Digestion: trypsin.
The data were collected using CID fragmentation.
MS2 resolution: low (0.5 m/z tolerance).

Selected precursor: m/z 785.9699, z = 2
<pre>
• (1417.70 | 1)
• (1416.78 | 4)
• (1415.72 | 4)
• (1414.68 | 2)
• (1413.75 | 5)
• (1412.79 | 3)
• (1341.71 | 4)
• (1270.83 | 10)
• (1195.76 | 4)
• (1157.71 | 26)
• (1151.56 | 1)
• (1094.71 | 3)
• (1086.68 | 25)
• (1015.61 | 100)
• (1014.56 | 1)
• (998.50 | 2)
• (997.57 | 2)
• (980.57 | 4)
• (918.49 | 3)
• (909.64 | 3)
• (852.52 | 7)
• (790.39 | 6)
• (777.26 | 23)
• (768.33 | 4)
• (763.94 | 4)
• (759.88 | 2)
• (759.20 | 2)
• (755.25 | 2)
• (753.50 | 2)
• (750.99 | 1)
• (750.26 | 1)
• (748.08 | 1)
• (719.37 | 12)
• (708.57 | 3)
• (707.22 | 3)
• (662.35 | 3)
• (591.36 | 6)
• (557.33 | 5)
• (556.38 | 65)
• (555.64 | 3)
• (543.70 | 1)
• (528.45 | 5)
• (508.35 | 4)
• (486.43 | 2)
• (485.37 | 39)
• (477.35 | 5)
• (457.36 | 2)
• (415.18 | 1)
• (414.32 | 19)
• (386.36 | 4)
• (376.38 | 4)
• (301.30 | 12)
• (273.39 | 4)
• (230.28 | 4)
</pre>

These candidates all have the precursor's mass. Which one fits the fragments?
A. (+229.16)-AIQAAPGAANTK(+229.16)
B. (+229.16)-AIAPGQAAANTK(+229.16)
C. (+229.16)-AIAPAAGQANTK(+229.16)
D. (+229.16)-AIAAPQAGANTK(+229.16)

Option D.

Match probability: 0.99
Assignments: 1015.61 = y8, 556.38 = b4, 485.37 = b3, 1157.71 = y10, 1086.68 = y9, 777.26 = parent-H2O²⁺, 414.32 = b2, 719.37 = y5, 301.30 = b1, 1270.83 = y11, 852.52 = b7, 591.36 = y3, 790.39 = y6, 557.33 = b4+i, 528.45 = a4, 477.35 = y2, 376.38 = y1, 386.36 = a2, 1195.76 = b11, 508.35 = y8²⁺, 273.39 = a1, 980.57 = b9, 1094.71 = b10, 662.35 = y4, 909.64 = b8, 918.49 = y7, 998.50 = y8-NH3, 457.36 = a3, 997.57 = y8-H2O, 486.43 = b3+i, 415.18 = b2+i